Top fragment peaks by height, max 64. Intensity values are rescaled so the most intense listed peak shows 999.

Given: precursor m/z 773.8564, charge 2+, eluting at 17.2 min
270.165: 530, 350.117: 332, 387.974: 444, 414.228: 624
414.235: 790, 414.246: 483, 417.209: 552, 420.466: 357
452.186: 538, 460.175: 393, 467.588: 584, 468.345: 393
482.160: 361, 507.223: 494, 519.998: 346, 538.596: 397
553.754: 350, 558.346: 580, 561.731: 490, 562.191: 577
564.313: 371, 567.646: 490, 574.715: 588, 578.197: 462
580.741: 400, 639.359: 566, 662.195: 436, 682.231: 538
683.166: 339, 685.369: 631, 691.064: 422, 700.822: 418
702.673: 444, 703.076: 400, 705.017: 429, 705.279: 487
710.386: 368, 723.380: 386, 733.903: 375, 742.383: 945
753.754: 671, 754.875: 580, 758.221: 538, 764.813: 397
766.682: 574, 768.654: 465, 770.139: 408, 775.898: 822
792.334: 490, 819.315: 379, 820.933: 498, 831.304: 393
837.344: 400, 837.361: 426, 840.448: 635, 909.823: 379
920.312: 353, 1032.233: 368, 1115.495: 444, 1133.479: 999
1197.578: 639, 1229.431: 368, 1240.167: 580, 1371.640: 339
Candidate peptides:
* SAFSGGNSEPAQPAVQ (tentative, 60%)
Observed mass: 1545.698 Da
Ions assigned:
b12 1133.479
y4 414.235
b6 507.223
b12-H2O 1115.495
b9 837.344
b9-H2O 819.315
y7 710.386
y14-NH3 1371.640

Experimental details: Organism(s): Mus musculus. Recorded for this sample: material: liver; extract: endogenous peptide extract. No protease was used to prepare these peptides. Data were collected on timsTOF HT.